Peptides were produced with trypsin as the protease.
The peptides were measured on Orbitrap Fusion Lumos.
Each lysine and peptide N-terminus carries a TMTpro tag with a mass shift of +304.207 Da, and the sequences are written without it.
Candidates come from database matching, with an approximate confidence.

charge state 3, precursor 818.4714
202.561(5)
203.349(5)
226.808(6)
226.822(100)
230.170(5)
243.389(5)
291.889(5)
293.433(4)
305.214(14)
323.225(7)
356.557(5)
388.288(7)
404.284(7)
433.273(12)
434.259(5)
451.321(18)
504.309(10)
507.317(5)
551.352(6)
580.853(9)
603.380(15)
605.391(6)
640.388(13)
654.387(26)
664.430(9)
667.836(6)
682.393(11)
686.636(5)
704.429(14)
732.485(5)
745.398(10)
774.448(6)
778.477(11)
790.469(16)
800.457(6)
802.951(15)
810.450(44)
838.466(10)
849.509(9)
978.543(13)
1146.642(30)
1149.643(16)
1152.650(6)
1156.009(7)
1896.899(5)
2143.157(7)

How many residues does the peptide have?
The peptide has 14 residues.

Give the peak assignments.
intact tag (305.214), b1 (434.259), y1 (451.321), b3^2+ (507.317), b4^2+ (580.853), b5^2+ (654.387), y4 (664.430), y5 (778.477), b8^2+ (802.951), b9^2+ (838.466), y6 (849.509), y7 (978.543), y9 (1146.642)

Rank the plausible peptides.
EFKFFPAEANGGVK (0.99)